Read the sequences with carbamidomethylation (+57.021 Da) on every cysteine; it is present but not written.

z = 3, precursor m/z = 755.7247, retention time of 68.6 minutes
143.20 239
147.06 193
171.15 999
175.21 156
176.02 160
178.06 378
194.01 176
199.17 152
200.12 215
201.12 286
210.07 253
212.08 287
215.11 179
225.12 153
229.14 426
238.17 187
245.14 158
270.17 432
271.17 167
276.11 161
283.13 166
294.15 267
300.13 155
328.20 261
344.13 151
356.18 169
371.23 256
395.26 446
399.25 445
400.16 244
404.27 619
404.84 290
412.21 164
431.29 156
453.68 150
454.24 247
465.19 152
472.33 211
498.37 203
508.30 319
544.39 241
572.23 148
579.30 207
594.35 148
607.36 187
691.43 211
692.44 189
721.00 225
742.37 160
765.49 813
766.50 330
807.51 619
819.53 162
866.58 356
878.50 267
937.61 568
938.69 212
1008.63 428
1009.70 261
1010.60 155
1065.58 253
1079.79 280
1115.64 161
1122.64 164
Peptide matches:
1) AVVEVDESGTQAAAATGTVITFK - 0.99
Modifications: none | Elemental formula: C98H161N25O36 | Explained intensity: 44% | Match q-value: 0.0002 | Neutral mass: 2264.152 Da | Order taken from the database: A1-V2, D6-E7, S8-Q11, G17-T18
Annotation: 147.06 y1, 294.15 y2, 395.26 y3, 508.30 y4, 607.36 y5, 765.49 y7, 866.58 y8, 937.61 y9, 1008.63 y10, 171.15 b2, 270.17 b3, 399.25 b4, 498.37 b5, 742.37 b7, 1115.64 b11, 143.20 a2, 371.23 a4, 691.43 y6-NH3 or b15-H2O++, 766.50 y7 isotope, 938.69 y9 isotope, 1009.70 y10 isotope

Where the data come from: Digestion of the proteins employed trypsin. These are HCD spectra. Expect fragment mass errors of up to 0.5 m/z.